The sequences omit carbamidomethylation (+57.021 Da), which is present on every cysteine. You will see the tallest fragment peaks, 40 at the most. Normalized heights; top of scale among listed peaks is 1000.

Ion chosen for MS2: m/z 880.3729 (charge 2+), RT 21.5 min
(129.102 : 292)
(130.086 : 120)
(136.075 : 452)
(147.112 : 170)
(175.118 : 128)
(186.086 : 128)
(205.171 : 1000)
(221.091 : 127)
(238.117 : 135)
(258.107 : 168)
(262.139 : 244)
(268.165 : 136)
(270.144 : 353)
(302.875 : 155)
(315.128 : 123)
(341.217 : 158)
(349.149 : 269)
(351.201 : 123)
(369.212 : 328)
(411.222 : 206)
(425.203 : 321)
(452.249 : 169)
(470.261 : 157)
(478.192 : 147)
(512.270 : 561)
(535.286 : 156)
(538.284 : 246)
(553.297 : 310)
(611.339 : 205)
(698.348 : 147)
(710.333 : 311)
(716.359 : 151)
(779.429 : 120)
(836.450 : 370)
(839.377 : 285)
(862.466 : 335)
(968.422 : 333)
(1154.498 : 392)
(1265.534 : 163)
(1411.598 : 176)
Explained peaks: Imm-Y 136.075, y9 1154.498, y8 968.422, y3 425.203, y6 710.333, y1-H2O 129.102, y7 839.377, b3 349.149, y4 538.284, y2 262.139, y11 1411.598, y1 147.112, y10-NH3 1265.534, b4 478.192, b2 221.091, internal GQE 315.128, y1-NH3 130.086
Sequence: YGQEQWEEGDLYDK, near certain, 99%
Modifications: none | Molecular formula: C78H106N18O29 | Theoretical neutral mass: 1758.7373 Da | Backbone bonds with an ion: 11 of 13 | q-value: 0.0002 | Taxon: Mus musculus | Precursor neutral mass: 1758.731 Da

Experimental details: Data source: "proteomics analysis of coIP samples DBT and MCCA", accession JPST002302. Sample organism: Mus musculus. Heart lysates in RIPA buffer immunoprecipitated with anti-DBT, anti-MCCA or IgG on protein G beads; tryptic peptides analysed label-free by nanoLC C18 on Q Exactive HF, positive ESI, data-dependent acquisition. Sample conditions: genotype: wild type; treatment: anti-MCCA antibody pull-down. Protease: trypsin. MS/MS fragmentation: HCD.